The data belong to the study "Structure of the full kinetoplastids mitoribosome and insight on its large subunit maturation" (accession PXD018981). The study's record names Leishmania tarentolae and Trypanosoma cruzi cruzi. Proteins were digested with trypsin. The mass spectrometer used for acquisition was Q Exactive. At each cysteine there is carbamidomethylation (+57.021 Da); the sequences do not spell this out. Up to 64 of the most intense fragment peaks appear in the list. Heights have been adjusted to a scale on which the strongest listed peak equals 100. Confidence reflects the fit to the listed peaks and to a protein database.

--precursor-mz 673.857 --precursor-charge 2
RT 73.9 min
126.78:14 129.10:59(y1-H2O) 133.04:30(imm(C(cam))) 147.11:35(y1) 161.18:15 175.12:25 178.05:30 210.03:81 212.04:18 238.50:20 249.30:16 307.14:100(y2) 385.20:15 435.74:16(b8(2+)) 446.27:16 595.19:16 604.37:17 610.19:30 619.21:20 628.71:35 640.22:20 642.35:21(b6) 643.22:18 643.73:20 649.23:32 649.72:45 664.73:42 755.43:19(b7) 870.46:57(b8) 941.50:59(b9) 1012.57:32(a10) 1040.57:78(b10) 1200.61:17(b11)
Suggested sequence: IASRDVIDAVCK 99%
Modifications: only the fixed ones
Molecular formula: C56H99N17O19S
Theoretical neutral mass: 1345.7024 Da
Intensity explained: 49%
Backbone bonds with an ion: 6 of 11
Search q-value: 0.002
Residues whose order the peaks leave open: I1-V6